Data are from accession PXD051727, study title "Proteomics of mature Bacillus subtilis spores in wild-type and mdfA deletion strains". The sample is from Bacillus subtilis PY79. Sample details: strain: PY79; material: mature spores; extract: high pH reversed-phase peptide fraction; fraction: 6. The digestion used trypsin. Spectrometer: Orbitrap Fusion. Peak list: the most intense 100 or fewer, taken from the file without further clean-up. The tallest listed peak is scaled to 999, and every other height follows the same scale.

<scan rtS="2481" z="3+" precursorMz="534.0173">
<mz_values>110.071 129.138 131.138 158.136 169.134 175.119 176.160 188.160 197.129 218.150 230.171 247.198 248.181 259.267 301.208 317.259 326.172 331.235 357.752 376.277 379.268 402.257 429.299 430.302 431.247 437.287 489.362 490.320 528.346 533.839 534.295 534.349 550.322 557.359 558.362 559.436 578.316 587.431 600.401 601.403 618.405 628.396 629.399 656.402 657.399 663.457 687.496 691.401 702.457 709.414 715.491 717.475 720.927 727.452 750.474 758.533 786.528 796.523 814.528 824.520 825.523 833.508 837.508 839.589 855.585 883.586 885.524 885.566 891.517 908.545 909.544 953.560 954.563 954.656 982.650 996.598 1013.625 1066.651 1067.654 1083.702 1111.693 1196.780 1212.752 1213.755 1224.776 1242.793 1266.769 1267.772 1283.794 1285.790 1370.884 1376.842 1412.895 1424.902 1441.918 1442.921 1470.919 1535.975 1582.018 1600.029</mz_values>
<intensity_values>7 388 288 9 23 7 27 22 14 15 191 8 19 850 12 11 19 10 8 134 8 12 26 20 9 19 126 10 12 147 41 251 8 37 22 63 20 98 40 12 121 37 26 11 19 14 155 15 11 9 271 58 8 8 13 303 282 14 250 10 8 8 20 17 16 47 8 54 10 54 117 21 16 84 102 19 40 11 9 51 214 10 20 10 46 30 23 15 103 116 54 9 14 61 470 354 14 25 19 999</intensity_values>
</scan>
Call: (+229.16)-K(+229.16)QAPVELK(+229.16)
Assignment confidence: secure, 99%
Other possibilities: none
PTMs: a TMT 6/10/11-plex tag on the N-terminus, a TMT 6/10/11-plex tag on K1 and a TMT 6/10/11-plex tag on K8
Calculated mass: 1599.0328 Da
Mass error: -1.7 ppm
Bonds covered: 7 of 7
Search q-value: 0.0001
Protein match: Uncharacterized RNA methyltransferase YfjO (yfjO, O31545)
Residues: 6-13
Protein's organism: Bacillus subtilis
Peaks accounted for: [(376.277, "y1"), (489.362, "y2"), (618.405, "y3"), (717.475, "y4"), (814.528, "y5"), (885.566, "y6"), (1013.625, "y7"), (587.431, "b1"), (715.491, "b2"), (786.528, "b3"), (883.586, "b4"), (982.650, "b5"), (1111.693, "b6"), (1224.776, "b7"), (600.401, "y3-18"), (796.523, "y5-18"), (996.598, "y7-17"), (559.436, "a1"), (687.496, "a2"), (758.533, "a3"), (855.585, "a4"), (954.656, "a5"), (1083.702, "a6"), (1196.780, "a7"), (528.346, "prec-17^3+"), (326.172, "internal-PVE"), (230.171, "whole tag"), (129.138, "tag reporter"), (131.138, "tag reporter"), (601.403, "y3-18 isotope")]